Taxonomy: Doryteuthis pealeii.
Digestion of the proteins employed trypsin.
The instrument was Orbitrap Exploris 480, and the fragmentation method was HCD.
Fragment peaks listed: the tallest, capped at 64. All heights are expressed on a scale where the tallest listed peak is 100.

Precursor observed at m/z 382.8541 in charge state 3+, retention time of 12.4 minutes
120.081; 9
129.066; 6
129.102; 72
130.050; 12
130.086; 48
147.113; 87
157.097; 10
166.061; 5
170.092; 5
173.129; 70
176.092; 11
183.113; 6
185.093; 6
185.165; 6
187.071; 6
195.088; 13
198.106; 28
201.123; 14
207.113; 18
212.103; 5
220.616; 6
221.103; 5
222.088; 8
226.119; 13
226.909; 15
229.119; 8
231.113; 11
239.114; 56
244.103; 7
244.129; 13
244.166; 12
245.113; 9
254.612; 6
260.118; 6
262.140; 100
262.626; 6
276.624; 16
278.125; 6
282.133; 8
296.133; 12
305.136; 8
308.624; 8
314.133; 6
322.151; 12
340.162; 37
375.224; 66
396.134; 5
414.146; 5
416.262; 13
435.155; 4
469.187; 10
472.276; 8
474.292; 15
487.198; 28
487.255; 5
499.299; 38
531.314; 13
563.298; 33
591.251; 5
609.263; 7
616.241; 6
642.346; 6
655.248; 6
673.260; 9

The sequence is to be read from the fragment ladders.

The precursor, m/z 382.8541 with charge state 3+, has neutral mass 1145.540 Da.

y ladder, starting at 19.018 for water plus a proton, read from the C-terminus:
y1 147.113: +128.095 = K
y2 262.140: +115.027 = D
y3 375.224: +113.084 = L/I
y4 474.292: +99.068 = V
y5 531.314: +57.022 = G
Between the last y ion and the whole peptide (MH+): 615.23 = an unread stretch

b series, N-terminal end first, starting from the mass of a proton (1.007):
b2 239.114: +238.107 = a gap that could be H + T
b3 340.162: +101.048 = T
b4 487.198: +147.036 = M(+15.99)
b5 616.241: +129.043 = E
b6 673.260: +57.019 = G

These singly charged ions give only part of the sequence: <238.107>TM[+15.9949]EGVLDK. Mass does not tell L from I, so L stands for either.

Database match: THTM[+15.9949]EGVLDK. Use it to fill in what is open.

- TH: calculated 238.107, observed 238.107
Whole peptide: calculated 1145.539 Da, measured 1145.540.

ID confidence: confident
Peak annotations:
129.102  y1-H2O
130.086  y1-NH3
147.113  y1
157.097  int(GV)
187.071  int(EG)
201.123  int(LD-CO)
221.103  b2-H2O
229.119  int(LD)
239.114  b2
244.103  b4++
244.129  y2-H2O
245.113  y2-NH3
262.140  y2
308.624  b5++
322.151  b3-H2O
340.162  b3
375.224  y3
435.155  int(TM[+15.9949]EG)
469.187  b4-H2O
474.292  y4
487.198  b4
531.314  y5
609.263  b6-CH4SO
616.241  b5
642.346  y6-H2O
655.248  b6-H2O
673.260  b6